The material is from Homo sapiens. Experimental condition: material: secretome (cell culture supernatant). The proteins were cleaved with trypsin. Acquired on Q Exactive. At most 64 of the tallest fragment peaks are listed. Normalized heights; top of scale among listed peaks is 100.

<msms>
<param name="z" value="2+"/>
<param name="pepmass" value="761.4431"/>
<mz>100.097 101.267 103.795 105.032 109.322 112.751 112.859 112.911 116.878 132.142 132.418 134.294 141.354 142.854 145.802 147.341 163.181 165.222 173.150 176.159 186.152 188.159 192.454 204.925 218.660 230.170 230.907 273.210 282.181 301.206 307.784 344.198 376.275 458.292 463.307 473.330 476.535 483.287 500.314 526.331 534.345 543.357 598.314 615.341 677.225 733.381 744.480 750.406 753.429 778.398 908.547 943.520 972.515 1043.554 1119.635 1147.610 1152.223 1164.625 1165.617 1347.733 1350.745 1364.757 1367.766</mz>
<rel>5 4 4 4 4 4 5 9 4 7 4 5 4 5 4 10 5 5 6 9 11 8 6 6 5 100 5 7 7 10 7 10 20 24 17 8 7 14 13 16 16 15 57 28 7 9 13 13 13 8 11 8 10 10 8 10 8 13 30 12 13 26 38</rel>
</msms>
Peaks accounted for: 376.275 = y1+ +K[TMT6plex], 463.307 = y2+ +S, 534.345 = y3+ +A, 744.480 = y5+ +PL, 500.314 = b2+ +[TMT6plex]-NR, 615.341 = b3+ +D, 778.398 = b4+ +Y, 483.287 = b2-NH3+, 598.314 = b3-NH3+, 750.406 = a4+, 282.181 = int(PLA), 230.170 = whole tag
Sequences that fit:
1) [TMT6plex]-NRDYPLASK[TMT6plex] (0.99)
Mods: a TMT 6/10/11-plex tag on the N-terminus and a TMT 6/10/11-plex tag on K9; Calculated mass: 1520.8717 Da; Precursor mass error: -0.0 ppm; Bonds covered: 6 of 8; Measured neutral mass: 1520.872 Da; Order taken from the database: N1-R2, P5-L6